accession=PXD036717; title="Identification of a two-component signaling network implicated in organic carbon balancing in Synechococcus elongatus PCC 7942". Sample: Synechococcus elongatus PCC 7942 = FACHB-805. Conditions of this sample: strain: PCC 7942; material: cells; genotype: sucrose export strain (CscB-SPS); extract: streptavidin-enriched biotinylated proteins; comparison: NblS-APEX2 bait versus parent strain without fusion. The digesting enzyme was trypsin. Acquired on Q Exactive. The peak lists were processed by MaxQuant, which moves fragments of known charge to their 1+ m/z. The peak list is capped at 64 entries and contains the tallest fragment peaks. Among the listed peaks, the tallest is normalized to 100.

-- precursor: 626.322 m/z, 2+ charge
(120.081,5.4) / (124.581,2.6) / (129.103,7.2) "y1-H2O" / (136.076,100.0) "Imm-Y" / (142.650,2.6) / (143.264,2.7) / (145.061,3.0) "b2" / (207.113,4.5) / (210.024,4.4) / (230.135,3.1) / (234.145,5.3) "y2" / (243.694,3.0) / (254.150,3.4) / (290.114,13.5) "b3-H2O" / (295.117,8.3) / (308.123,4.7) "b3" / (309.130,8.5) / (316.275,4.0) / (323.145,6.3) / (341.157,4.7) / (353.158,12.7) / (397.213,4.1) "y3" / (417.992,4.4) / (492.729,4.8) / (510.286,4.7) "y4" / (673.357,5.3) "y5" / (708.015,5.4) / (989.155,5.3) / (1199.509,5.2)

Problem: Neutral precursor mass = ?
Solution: 1250.629 Da, where the mass equals 2 times (m/z − 1.00728).

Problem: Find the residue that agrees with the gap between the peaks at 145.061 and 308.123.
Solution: The observed gap, 163.062, agrees with the residue mass of tyrosine (Y), 163.063.

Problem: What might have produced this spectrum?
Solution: GSYASLYLYSK
ID confidence: good
Alternative assignments: none